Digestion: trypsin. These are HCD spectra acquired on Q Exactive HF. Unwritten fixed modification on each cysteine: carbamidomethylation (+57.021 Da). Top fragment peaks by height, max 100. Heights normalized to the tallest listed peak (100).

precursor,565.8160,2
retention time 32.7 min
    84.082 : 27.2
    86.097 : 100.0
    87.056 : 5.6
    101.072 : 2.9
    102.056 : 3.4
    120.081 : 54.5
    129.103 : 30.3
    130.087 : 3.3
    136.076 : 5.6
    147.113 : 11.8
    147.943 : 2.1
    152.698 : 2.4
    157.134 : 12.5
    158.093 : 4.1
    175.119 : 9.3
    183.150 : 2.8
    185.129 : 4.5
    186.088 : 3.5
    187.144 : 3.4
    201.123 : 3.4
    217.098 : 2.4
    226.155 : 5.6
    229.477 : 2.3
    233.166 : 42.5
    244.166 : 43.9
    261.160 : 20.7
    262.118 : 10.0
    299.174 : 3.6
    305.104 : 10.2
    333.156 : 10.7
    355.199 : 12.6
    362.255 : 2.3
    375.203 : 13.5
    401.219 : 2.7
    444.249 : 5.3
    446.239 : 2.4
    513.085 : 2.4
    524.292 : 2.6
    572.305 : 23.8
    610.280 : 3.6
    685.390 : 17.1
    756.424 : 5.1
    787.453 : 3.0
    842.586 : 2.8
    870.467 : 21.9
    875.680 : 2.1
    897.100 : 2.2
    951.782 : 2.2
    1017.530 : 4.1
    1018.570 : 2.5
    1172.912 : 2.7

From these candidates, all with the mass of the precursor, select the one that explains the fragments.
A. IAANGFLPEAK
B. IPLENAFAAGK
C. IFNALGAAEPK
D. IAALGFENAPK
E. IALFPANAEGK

Selected: C, IFNALGAAEPK. Matched ions (b and y): 4 for A, 2 for B, 11 for C, 4 for D and 3 for E.

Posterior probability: 99%
Annotation: K-NH3 immonium 84.08, L/I immonium 86.10, N immonium 87.06, E immonium 102.06, F immonium 120.08, y1-H2O 129.10, y1-NH3 130.09, y1 147.11, internal-AL-CO 157.13, internal-NA-CO 158.09, internal-AL 185.13, internal-NA 186.09, y2-H2O 226.16, a2 233.17, y2 244.17, b2 261.16, internal-FN 262.12, internal-NAL 299.17, internal-FNA 333.16, y3-H2O 355.20, b3 375.20, y4 444.25, b4 446.24, y6 572.31, y7 685.39, y8 756.42, y9 870.47, y10 1017.53